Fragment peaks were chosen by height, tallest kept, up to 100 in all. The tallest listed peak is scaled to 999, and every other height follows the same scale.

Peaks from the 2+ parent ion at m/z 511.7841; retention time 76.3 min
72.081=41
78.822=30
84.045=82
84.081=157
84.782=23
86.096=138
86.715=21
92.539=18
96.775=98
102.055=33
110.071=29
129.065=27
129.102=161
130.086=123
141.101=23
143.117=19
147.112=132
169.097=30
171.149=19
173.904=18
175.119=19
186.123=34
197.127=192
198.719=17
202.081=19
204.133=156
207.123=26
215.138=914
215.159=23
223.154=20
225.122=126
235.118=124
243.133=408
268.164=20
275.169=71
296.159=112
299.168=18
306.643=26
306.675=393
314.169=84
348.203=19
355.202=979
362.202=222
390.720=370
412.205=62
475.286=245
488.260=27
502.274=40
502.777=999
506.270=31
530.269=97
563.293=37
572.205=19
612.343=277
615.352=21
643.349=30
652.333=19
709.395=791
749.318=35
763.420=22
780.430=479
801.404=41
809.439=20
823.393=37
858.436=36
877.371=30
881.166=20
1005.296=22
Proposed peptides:
  EIAPHLSAGK | very strong, 99%
Mods: none
Formula: C45H75N13O14
Calculated mass: 1021.5556 Da
Matched intensity: 88%
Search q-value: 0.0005
Marked peaks:
84.05,imm E-H2O
84.08,imm K-NH3
86.10,imm L/I
102.06,a1
110.07,imm H
129.07,int(AG)
129.10,y1-H2O
130.09,y1-NH3
141.10,int(AP-CO)
147.11,y1
169.10,int(AP)
186.12,y2-H2O
204.13,y2
207.12,int(PH-CO)
215.14,a2
225.12,b2-H2O
235.12,int(PH)
243.13,b2
275.17,y3
296.16,b3-H2O
306.68,y6 2+
314.17,b3
348.20,int(PHL)
355.20,y7 2+
362.20,y4
390.72,y8 2+
475.29,y5
502.78,prec-H2O 2+
506.27,int(PHLSA)
530.27,b5-H2O
563.29,int(PHLSAG)
612.34,y6
643.35,b6-H2O
709.40,y7
780.43,y8
858.44,b9-H2O

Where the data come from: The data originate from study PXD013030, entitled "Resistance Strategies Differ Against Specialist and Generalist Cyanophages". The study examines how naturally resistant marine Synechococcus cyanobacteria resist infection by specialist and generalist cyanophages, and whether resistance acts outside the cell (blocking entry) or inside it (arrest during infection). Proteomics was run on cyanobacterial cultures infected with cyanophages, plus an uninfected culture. Recorded for this sample: organism: Synechococcus; treatment: cyanophage infection. Enzymatic digestion was performed using trypsin. Fragmentation was carried out by HCD, with Q Exactive as the instrument.